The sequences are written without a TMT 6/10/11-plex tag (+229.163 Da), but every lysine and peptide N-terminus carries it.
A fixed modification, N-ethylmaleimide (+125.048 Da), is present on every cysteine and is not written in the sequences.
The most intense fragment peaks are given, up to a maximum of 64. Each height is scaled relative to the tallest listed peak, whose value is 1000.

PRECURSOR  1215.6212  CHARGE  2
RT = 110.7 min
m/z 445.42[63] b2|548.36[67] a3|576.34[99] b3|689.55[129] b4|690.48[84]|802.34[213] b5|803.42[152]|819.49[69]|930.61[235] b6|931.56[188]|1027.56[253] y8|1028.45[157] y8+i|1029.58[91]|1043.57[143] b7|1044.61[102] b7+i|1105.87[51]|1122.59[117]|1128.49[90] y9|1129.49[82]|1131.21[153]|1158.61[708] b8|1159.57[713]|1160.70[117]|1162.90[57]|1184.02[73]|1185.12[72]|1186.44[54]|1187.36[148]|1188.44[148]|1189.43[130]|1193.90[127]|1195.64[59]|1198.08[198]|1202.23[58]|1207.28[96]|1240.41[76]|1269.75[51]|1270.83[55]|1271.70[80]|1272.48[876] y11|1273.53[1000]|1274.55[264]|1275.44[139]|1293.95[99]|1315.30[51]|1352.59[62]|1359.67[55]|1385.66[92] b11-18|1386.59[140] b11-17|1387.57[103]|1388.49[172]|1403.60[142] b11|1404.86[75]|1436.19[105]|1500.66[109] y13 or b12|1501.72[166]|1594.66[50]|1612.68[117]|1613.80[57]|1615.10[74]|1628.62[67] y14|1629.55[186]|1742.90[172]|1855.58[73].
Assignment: TNMLLQLDGSTPICEDIGR
P(correct): 99%
Mods: only the fixed ones | Elemental formula: C100[13C]4H173N26[15N]O35S2 | Precursor error: +6.0 ppm | Matched intensity: 37% | Cleavages seen: 9 of 18 | Protein match: Mitochondrial-processing peptidase subunit beta (Pmpcb, Q9CXT8) | Taxon: Mus musculus | Observed mass: 2429.228 Da

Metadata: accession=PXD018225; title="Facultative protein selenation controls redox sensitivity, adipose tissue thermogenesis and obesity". The specimen is from Mus musculus. The digesting enzyme was trypsin. The fragmentation method was CID, and the measurements were made on LTQ Orbitrap Velos. Expect fragment mass errors of up to 0.5 m/z.